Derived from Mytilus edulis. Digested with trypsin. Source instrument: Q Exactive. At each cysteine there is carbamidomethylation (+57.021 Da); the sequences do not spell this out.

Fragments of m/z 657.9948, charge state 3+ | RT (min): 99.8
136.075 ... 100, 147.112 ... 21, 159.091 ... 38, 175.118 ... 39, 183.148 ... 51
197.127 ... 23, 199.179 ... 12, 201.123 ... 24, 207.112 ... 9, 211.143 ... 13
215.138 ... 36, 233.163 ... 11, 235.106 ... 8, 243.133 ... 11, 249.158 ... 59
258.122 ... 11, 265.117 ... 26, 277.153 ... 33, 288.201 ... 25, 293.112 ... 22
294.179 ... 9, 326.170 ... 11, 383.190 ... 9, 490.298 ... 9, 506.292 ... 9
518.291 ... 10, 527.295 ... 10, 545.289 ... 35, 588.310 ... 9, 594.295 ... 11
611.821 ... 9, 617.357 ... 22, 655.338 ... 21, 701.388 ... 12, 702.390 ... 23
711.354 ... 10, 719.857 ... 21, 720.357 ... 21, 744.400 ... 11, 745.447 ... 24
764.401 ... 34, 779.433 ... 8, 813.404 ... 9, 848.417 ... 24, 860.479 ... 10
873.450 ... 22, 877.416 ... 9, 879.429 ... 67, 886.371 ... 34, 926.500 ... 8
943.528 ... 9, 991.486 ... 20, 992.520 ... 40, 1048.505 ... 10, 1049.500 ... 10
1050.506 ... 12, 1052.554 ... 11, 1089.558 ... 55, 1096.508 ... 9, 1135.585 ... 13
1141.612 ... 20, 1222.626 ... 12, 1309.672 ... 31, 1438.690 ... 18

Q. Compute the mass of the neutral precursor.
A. Computed: 1970.963 Da. Method: (m/z − 1.00728) × 3.

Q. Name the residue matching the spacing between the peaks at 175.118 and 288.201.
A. The match is leucine or isoleucine (L/I): gap 113.083, residue mass 113.084.

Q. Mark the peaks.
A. 136.075 immonium Y, 249.158 a2, 175.118 y1, 159.091 immonium W, 277.153 b2, 1309.672 y11, 288.201 y2, 848.417 y14++, 745.447 y6, 617.357 y5, 655.338 y11++, 720.357 y12++ iso1, 719.857 y12++, 1222.626 y10, 860.479 y7, 518.291 y4, 611.821 y10++

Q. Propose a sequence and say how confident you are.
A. {"LYAWESSFQDKVTEIR": "99%"}

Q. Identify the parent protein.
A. ABC-type glutathione-S-conjugate transporter (MEDL_3617, A0A8S3PYI9), residues 166 to 181.

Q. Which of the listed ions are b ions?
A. b2.